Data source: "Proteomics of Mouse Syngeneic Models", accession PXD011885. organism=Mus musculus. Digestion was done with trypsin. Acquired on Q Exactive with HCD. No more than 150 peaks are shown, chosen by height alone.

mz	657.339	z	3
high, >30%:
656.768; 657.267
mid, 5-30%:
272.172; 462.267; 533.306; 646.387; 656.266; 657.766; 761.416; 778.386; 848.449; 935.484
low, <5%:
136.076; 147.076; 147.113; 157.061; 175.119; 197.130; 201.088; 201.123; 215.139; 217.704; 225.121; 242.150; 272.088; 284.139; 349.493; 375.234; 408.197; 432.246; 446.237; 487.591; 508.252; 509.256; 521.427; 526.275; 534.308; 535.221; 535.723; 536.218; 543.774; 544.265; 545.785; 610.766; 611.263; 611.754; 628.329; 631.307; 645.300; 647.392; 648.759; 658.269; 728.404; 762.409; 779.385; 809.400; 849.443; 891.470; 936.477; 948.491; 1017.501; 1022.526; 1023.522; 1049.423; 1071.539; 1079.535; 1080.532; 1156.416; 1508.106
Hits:
#1 LQEHVGNLGSSSDLASTVR (99%)
Chemical formula: C81H136N26O31 | Theoretical neutral mass: 1968.9865 Da | Cleavages seen: 13 of 18 | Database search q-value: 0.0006 | From protein: Cytoskeleton-associated protein 4 (Ckap4, Q8BMK4) | Protein positions: 431-449 | Organism: Mus musculus
What each peak is: 533.306: y5, 462.267: y4, 761.416: y7, 848.449: y8, 778.386: b7, 646.387: y6, 935.484: y9, 1079.535: y11, 175.119: y1, 534.308: y5 isotope, 891.470: b8, 1080.532: y11 isotope, 779.385: b7 isotope, 948.491: b9, 647.392: y6 isotope, 509.256: b10-H2O(2+), 446.237: b8(2+), 508.252: b4, 242.150: b2, 375.234: y3, 201.123: int TV, 408.197: int HVGN, 225.121: b2-NH3